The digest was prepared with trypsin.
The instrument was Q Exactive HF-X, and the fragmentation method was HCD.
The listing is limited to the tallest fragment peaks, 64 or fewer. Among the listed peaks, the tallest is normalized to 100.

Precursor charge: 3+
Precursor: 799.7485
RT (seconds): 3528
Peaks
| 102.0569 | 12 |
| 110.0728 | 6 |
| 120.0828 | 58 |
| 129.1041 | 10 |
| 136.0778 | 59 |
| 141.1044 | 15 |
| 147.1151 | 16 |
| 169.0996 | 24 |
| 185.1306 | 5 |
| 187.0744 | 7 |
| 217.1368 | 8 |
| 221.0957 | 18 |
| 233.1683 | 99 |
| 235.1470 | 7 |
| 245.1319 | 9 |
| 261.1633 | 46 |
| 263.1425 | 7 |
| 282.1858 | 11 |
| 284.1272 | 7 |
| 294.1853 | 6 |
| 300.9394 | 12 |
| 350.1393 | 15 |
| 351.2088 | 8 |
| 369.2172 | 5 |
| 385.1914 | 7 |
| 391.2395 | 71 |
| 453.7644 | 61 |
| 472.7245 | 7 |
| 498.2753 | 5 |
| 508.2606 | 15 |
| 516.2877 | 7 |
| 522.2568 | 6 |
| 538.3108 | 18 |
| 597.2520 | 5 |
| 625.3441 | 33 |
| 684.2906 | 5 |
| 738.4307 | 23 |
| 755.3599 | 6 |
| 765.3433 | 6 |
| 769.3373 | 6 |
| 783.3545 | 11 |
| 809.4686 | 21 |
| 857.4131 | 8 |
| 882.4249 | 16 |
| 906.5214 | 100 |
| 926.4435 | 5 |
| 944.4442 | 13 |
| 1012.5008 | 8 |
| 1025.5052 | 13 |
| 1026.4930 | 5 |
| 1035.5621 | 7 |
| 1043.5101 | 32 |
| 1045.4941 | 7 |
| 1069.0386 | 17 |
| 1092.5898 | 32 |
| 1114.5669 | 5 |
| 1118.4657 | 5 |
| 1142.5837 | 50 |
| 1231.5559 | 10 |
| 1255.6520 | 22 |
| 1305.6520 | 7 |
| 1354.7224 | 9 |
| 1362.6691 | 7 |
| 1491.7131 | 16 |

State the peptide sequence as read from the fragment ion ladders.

The precursor ion (m/z 799.7485, charge 3+) has a neutral mass of 2396.224 Da.

y-ion ladder, read starting at the C-terminus, from H2O plus a proton (19.018):
y1 147.1151: +128.0973 = K
y2 294.1853: +147.0702 = F
y3 391.2395: +97.0542 = P
y4 538.3108: +147.0713 = F
y5 625.3441: +87.0333 = S
y6 738.4307: +113.0866 = L/I
y7 809.4686: +71.0379 = A
y8 906.5214: +97.0528 = P
y9 1035.5621: +129.0407 = E
y10 1092.5898: +57.0277 = G
y11 1255.6520: +163.0622 = Y
y12 1354.7224: +99.0704 = V
Intact peptide (MH+) less the final y ion: 1042.51 = a gap, not read here

We read the b series from the N-terminus, starting from a proton (1.007):
b2 261.1633: +260.1560 = tentatively F + L/I, order unknown
b? 857.4131: +596.2498 = a gap, not read here
b? 944.4442: +87.0311 = S
b? 1043.5101: +99.0659 = V
b? 1142.5837: +99.0736 = V
b? 1305.6520: +163.0683 = Y
b? 1362.6691: +57.0171 = G
b? 1491.7131: +129.0440 = E

So far the sequence reads [260.1560 Da][596.2498 Da]SVVYGEPALSFPFK, with masses in place of the unread parts. L stands for leucine or isoleucine, which have the same mass.

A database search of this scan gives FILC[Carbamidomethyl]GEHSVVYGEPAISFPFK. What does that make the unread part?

- FI: calculated 260.152, observed 260.1560
- LC[Carbamidomethyl]GEH: calculated 596.238, observed 596.2498
The peptide's calculated mass is 2396.187 Da.

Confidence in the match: 0.99
Annotated peaks: y1 (147.12), y2 (294.19), y3 (391.24), y4 (538.31), y5 (625.34), y6 (738.43), y7 (809.47), y8 (906.52), y8++ (453.76), y9 (1035.56), y10 (1092.59), y11 (1255.65), y12 (1354.72), y18++ (1012.50), y19++ (1069.04), b2 (261.16), b7 (857.41), b8 (944.44), b8++ (472.72), b9 (1043.51), b9++ (522.26), b10 (1142.58), b11 (1305.65), b12 (1362.67), b13 (1491.71), y1-H2O (129.10), b9-H2O (1025.51), a2 (233.17), PA-CO internal (141.10), PA internal (169.10), AI internal (185.13), GE internal (187.07), FP-CO internal (217.14), YG internal (221.10), VY-CO internal (235.15), FP internal (245.13), VY internal (263.14), PAI internal (282.19), GEP internal (284.13), YGE internal (350.14), PAIS internal (369.22), PAISF internal (516.29), imm. E (102.06), imm. H (110.07), imm. F (120.08), imm. Y (136.08)